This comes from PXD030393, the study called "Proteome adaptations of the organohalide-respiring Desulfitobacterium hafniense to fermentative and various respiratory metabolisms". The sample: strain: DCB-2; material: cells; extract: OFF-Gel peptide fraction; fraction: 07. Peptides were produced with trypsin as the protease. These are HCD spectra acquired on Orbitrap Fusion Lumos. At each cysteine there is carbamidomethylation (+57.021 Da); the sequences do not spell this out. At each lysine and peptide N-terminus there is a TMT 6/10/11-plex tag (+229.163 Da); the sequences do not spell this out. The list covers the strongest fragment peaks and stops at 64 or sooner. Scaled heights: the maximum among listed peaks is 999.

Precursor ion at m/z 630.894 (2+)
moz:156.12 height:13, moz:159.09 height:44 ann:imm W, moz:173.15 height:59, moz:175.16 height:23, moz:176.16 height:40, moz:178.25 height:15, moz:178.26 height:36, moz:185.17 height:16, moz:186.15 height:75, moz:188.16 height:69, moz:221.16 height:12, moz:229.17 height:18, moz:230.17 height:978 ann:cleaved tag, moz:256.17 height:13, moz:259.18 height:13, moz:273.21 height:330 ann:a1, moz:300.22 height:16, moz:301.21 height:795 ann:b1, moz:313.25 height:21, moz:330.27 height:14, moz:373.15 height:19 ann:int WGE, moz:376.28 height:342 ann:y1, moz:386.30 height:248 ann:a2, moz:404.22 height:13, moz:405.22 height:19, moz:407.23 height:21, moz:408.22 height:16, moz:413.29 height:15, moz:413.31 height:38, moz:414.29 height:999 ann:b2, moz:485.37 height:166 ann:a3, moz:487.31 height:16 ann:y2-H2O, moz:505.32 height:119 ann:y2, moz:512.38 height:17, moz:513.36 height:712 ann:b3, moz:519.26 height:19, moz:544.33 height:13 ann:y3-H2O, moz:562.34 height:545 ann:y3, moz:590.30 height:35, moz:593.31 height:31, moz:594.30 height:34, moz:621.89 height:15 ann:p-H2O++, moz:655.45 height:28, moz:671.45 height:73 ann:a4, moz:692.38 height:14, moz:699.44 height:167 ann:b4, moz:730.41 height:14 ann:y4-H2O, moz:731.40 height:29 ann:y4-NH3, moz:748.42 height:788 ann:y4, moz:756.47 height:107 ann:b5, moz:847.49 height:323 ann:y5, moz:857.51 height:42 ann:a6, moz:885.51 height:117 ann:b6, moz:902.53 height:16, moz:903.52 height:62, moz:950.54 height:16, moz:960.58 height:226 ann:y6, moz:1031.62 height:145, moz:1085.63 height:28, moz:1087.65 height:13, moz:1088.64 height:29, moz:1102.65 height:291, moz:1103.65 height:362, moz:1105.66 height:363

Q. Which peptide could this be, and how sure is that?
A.
- ALVWGEK: 99%